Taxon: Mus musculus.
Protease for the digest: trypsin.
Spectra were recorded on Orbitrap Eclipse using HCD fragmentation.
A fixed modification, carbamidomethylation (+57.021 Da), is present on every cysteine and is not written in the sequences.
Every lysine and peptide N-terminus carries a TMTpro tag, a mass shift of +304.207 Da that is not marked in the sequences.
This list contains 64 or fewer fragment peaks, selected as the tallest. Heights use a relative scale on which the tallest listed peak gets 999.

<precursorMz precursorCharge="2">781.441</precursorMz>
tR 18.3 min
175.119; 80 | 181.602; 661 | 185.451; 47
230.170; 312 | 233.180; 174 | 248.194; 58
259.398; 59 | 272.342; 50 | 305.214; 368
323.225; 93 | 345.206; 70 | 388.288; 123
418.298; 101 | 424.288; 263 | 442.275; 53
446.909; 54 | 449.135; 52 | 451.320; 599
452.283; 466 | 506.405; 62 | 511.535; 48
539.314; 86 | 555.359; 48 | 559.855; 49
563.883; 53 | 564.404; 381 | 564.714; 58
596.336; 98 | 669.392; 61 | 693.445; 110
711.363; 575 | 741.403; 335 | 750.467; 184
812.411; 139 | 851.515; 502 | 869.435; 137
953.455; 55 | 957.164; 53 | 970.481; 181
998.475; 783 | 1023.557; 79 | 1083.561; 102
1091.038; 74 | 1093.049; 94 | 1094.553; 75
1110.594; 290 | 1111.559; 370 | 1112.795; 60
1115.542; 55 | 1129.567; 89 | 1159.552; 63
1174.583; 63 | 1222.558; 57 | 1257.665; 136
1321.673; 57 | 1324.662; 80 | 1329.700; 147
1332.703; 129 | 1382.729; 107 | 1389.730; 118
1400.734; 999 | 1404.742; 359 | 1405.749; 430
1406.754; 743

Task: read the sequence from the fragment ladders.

Neutral precursor mass: 1560.867 Da, from m/z 781.441 at charge 2+.

y ladder as read from the C-terminus, with water plus a proton (19.018) as the base:
y1 451.320: +432.302 = K(+304.21)
y2 564.404: +113.084 = L/I
y3 693.445: +129.041 = E
y4 750.467: +57.022 = G
y5 851.515: +101.048 = T
y7 1023.557: +172.042 = maybe D + G; order not shown
y8 1110.594: +87.037 = S
Taking the last y ion from MH+ leaves 451.28 = F with the terminal +304.21

b series, N-terminal end first, starting from the mass of a proton (1.007):
b1 452.283: +451.276 = F with the terminal +304.21
b2 539.314: +87.031 = S
b3 596.336: +57.022 = G
b4 711.363: +115.027 = D
b5 812.411: +101.048 = T
b6 869.435: +57.024 = G
b7 998.475: +129.040 = E
b8 1111.559: +113.084 = L/I
From the end of the b ladder to the whole peptide (MH+, less water): 432.31 = K(+304.21)

FSGDTGEIK, calculated mass 1560.864 Da, is the peptide that was matched. The steps do not tell L from I, so the letters chosen there are not shown by the ladders.

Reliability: 99%
Peak assignments:
y1 +K 451.320
y2 +I 564.404
y3 +E 693.445
y4 +G 750.467
y5 +T 851.515
y7 +GD 1023.557
y8 +S 1110.594
b1 +F 452.283
b2 +S 539.314
b3 +G 596.336
b4 +D 711.363
b5 +T 812.411
b6 +G 869.435
b7 +E 998.475
b8 +I 1111.559
a1 424.288
a7 970.481
a8 1083.561
cleaved tag 305.214